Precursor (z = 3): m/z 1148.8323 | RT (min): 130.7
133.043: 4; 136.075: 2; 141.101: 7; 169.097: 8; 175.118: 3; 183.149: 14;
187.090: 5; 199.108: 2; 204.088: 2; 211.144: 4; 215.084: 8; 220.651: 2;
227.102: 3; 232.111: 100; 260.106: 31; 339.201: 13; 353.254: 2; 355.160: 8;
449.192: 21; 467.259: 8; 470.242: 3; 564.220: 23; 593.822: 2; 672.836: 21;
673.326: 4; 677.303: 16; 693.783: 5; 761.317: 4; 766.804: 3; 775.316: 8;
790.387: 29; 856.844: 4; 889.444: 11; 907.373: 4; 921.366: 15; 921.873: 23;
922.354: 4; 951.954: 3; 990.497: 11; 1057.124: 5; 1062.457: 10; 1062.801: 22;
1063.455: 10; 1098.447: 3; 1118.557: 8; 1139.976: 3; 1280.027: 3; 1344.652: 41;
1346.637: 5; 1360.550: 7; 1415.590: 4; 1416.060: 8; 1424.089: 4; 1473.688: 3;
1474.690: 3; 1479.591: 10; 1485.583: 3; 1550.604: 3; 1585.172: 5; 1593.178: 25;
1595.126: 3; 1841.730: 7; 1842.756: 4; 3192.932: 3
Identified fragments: a_1 = 133.04 | Y immonium = 136.08 | y_1 = 175.12 | PI-CO internal = 183.15 | EP-CO internal = 199.11 | PI internal = 211.14 | EP internal = 227.10 | a_2 = 232.11 | b_2 = 260.11 | PIQ internal = 339.20 | PEQ internal = 355.16 | y_3 = 449.19 | PIQQ internal = 467.26 | b_4 = 470.24 | y_4 = 564.22 | y_11++ = 672.84 | y_5 = 677.30 | y_6 = 790.39 | y_7 = 889.44 | y_8 = 990.50 | y_26+++ = 1062.46 | y_26+++ isotope = 1062.80 | y_9 = 1118.56 | y_11 = 1344.65 | y_23-NH3++ = 1415.59 | y_23++ = 1424.09 | y_12 = 1473.69 | y_12 isotope = 1474.69 | y_24-NH3++ = 1479.59 | y_26++ = 1593.18
Assignment: C(cam)VPIQQC(cam)GC(cam)YHNGAYYEPEQTVLIDNC(cam)R
Est. probability: 90%
Could also be: n/a
Mods: carbamidomethylation on C1, carbamidomethylation on C7, carbamidomethylation on C9 and carbamidomethylation on C27
Elemental formula: C145H218N42O48S4
Calculated monoisotopic mass: 3443.4792 Da
Error: -1.2 ppm
Bond coverage: 13 of 27
Protein match: IgGFc-binding protein (FCGBP, Q9Y6R7)
Taxon: Homo sapiens
Observed mass: 3443.475 Da
Order not fixed by the main ion series: C1-V2, P3-I4, Q6-Y16, P18-E19, N26-C27

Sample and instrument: The sample was obtained from Homo sapiens. Experimental condition: material: colorectal tissue, microdissected cells (FFPE); clinical group: adenoma. Fragmented using HCD.